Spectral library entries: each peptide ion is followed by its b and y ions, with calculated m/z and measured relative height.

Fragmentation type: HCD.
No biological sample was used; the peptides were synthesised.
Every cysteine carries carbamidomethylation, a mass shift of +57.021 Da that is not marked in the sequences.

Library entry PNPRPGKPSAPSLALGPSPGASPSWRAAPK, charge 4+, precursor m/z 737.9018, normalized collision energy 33
147.113 , 15.1 "y1"
212.103 , 43.0 "b2"
244.166 , 54.4 "y2"
315.203 , 6.3 "y3"
408.888 , 4.6 "y12+++"
456.756 , 28.4 "y8++"
465.257 , 21.6 "b4"
466.259 , 4.9 "b9++"
470.249 , 4.6 "y14+++"
489.256 , 3.5 "y15+++"
500.272 , 13.9 "y9++"
501.778 , 14.5 "b10++"
535.791 , 6.3 "y10++"
542.341 , 5.0 "y5"
550.304 , 5.8 "b11++"
564.301 , 4.1 "y11++"
575.653 , 4.0 "b18+++"
593.820 , 9.8 "b12++"
612.828 , 100.0 "y12++"
649.686 , 4.0 "y20+++"
650.362 , 20.7 "b13++"
656.344 , 10.9 "y13++"
673.365 , 5.9 "y21+++"
685.881 , 50.1 "b14++"
704.870 , 39.0 "y14++"
728.420 , 19.9 "y6"
733.381 , 70.4 "y15++"
742.423 , 32.9 "b15++"
747.426 , 22.7 "b7"
770.933 , 44.4 "b16++"
789.923 , 24.8 "y16++"
815.452 , 9.6 "y7"
825.442 , 31.8 "y17++"
862.976 , 25.1 "b18++"
881.984 , 5.9 "y18++"
912.505 , 66.3 "y8"
925.500 , 6.9 "y19++"
974.026 , 15.9 "y20++"
975.531 , 17.0 "b21++"
999.537 , 27.5 "y9"
1002.548 , 27.1 "b10"
1070.574 , 10.5 "y10"
1127.596 , 15.3 "y11"
1224.648 , 32.7 "y12"
1311.680 , 7.3 "y13"
1408.733 , 5.3 "y14"
1465.755 , 5.5 "y15"

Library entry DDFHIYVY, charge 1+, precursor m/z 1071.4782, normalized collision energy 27
281.150 , 1.2 "y2"
515.188 , 100.0 "b4"
628.273 , 75.7 "b5"
694.356 , 3.7 "y5"
791.336 , 52.7 "b6"
841.424 , 2.5 "y6"
890.404 , 34.9 "b7"

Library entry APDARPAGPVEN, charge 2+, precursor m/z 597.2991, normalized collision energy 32
133.061 , 72.9 "y1"
169.097 , 21.8 "b2"
262.103 , 28.5 "y2"
284.124 , 23.2 "b3"
368.690 , 12.0 "b8++"
417.217 , 74.4 "b9++"
458.225 , 12.7 "y4"
466.751 , 16.7 "b10++"
511.262 , 30.7 "b5"
515.246 , 10.7 "y5"
531.272 , 25.3 "b11++"
561.781 , 21.7 "y11++"
679.352 , 25.9 "b7"
683.336 , 12.4 "y7"
736.374 , 79.6 "b8"
839.437 , 16.6 "y8"
910.474 , 12.9 "y9"
932.495 , 100.0 "b10"
1025.501 , 47.0 "y10"
1061.537 , 55.3 "b11"

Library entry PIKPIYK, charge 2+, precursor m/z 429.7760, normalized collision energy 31
147.113 , 31.1 "y1"
211.144 , 46.9 "b2"
260.660 , 0.5 "y4++"
275.192 , 0.4 "b5++"
310.176 , 51.6 "y2"
324.708 , 2.9 "y5++"
339.239 , 29.6 "b3"
356.723 , 0.9 "b6++"
381.250 , 2.4 "y6++"
423.260 , 7.1 "y3"
436.292 , 2.9 "b4"
520.313 , 100.0 "y4"
549.376 , 6.9 "b5"
648.408 , 83.0 "y5"
712.439 , 7.7 "b6"
761.492 , 38.4 "y6"

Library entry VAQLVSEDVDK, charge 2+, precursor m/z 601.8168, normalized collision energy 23
147.113 , 13.7 "y1"
171.113 , 27.2 "b2"
262.140 , 9.3 "y2"
299.171 , 76.0 "b3"
361.208 , 4.4 "y3"
396.193 , 4.6 "y7++"
412.255 , 49.6 "b4"
476.235 , 9.2 "y4"
511.324 , 28.7 "b5"
516.764 , 64.9 "y9++"
552.283 , 21.7 "y10++"
605.278 , 13.7 "y5"
692.310 , 100.0 "y6"
791.378 , 81.7 "y7"
904.462 , 58.5 "y8"
1032.521 , 17.7 "y9"
1103.558 , 8.0 "y10"

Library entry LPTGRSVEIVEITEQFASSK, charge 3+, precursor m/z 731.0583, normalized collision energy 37
147.113 , 10.4 "y1"
211.144 , 6.9 "b2"
234.145 , 13.2 "y2"
270.145 , 2.1 "y5++"
312.192 , 1.0 "b3"
321.177 , 30.7 "y3"
356.211 , 1.2 "b7++"
392.214 , 25.7 "y4"
420.732 , 42.6 "b8++"
477.274 , 13.2 "b9++"
525.314 , 2.7 "b5"
526.809 , 2.4 "b10++"
539.282 , 25.3 "y5"
591.330 , 5.6 "b11++"
612.346 , 1.7 "b6"
667.341 , 17.1 "y6"
711.415 , 3.9 "b7"
796.384 , 20.7 "y7"
840.457 , 100.0 "b8"
897.431 , 41.7 "y8"
953.541 , 40.1 "b9"
991.015 , 6.3 "y18++"
1010.515 , 15.6 "y9"
1039.542 , 3.5 "y19++"
1052.610 , 14.2 "b10"
1139.558 , 13.4 "y10"
1181.652 , 30.0 "b11"
1238.626 , 3.5 "y11"
1294.737 , 1.6 "b12"

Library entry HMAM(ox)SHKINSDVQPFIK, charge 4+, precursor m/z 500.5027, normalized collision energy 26
147.113 , 8.9 "y1"
252.663 , 9.2 "y4++"
260.197 , 10.5 "y2"
269.107 , 7.2 "b2"
407.265 , 5.6 "y3"
420.186 , 1.5 "b7++"
423.522 , 50.5 "b11+++"
456.545 , 15.8 "b12+++"
476.728 , 3.8 "b8++"
499.231 , 18.4 "b13+++"
504.318 , 100.0 "y4"
533.750 , 5.7 "b9++"
577.266 , 4.2 "b10++"
577.635 , 1.3 "y15+++"
621.315 , 3.9 "y16+++"
632.377 , 14.9 "y5"
634.779 , 66.3 "b11++"
684.313 , 42.7 "b12++"
731.445 , 13.6 "y6"
748.343 , 7.6 "b13++"
846.472 , 2.0 "y7"

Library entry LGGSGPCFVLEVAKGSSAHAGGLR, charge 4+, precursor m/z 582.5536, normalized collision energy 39
171.113 , 34.6 "b2"
175.119 , 19.3 "y1"
228.134 , 16.8 "b3"
288.203 , 3.0 "y2"
305.675 , 17.6 "y6++"
345.224 , 4.1 "y3"
372.188 , 4.1 "b5"
384.709 , 3.1 "y8++"
402.246 , 31.1 "y4"
404.227 , 1.6 "y13+++"
428.225 , 5.3 "y9++"
456.736 , 21.7 "y10++"
469.241 , 2.2 "b6"
473.283 , 49.5 "y5"
484.935 , 5.1 "y15+++"
517.958 , 3.8 "y16+++"
520.783 , 43.4 "y11++"
556.302 , 37.2 "y12++"
566.981 , 2.7 "y17+++"
605.836 , 23.2 "y13++"
610.342 , 27.0 "y6"
620.325 , 6.0 "y18+++"
629.271 , 2.0 "b7"
652.676 , 8.4 "y19+++"
670.357 , 25.0 "y14++"
671.683 , 1.6 "y20+++"
681.379 , 13.9 "y7"
708.371 , 1.4 "b14++"
726.900 , 39.6 "y15++"
768.411 , 19.1 "y8"
776.434 , 14.6 "y16++"
849.968 , 16.2 "y17++"
855.443 , 19.6 "y9"
875.408 , 1.8 "b9"
912.465 , 100.0 "y10"
929.983 , 9.7 "y18++"
978.510 , 5.6 "y19++"
988.492 , 1.2 "b10"
1040.560 , 27.1 "y11"
1050.536 , 1.4 "y21++"
1111.597 , 32.4 "y12"
1210.665 , 11.1 "y13"
1339.708 , 7.7 "y14"
1452.792 , 4.0 "y15"

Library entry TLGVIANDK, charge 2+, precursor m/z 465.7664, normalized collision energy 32
147.113 , 3.7 "y1"
215.139 , 31.7 "b2"
262.140 , 8.2 "y2"
272.160 , 20.2 "b3"
280.656 , 0.7 "y5++"
330.190 , 0.4 "y6++"
371.229 , 2.4 "b4"
376.183 , 20.7 "y3"
415.243 , 0.3 "y8++"
447.220 , 34.3 "y4"
484.313 , 0.3 "b5"
560.304 , 37.2 "y5"
659.372 , 7.7 "y6"
716.394 , 100.0 "y7"
829.478 , 3.4 "y8"

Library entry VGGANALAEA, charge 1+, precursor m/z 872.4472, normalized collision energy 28
157.097 , 1.1 "b2"
214.119 , 5.8 "b3"
219.098 , 5.5 "y2"
285.156 , 16.6 "b4"
290.135 , 6.6 "y3"
399.199 , 32.2 "b5"
403.219 , 6.9 "y4"
470.236 , 100.0 "b6"
474.256 , 5.8 "y5"
583.320 , 92.9 "b7"
588.299 , 6.1 "y6"
654.357 , 63.5 "b8"
659.336 , 0.9 "y7"
716.357 , 2.1 "y8"
773.379 , 1.8 "y9"
783.400 , 37.5 "b9"

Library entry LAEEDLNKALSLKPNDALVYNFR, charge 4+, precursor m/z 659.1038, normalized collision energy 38
175.119 , 40.7 "y1"
185.128 , 66.3 "b2"
300.150 , 6.2 "y4++"
314.171 , 7.7 "b3"
322.187 , 10.5 "y2"
436.230 , 24.1 "y3"
558.241 , 8.8 "b5"
599.294 , 100.0 "y4"
604.807 , 20.6 "y10++"
668.854 , 20.2 "y11++"
698.362 , 75.7 "y5"
811.446 , 37.9 "y6"
825.454 , 11.9 "y14++"
860.973 , 12.6 "y15++"
882.483 , 40.1 "y7"
913.463 , 6.4 "b8"
982.042 , 6.3 "y17++"
984.500 , 14.6 "b9"
997.510 , 18.8 "y8"
1111.553 , 14.4 "y9"
1208.606 , 97.9 "y10"
1336.701 , 8.5 "y11"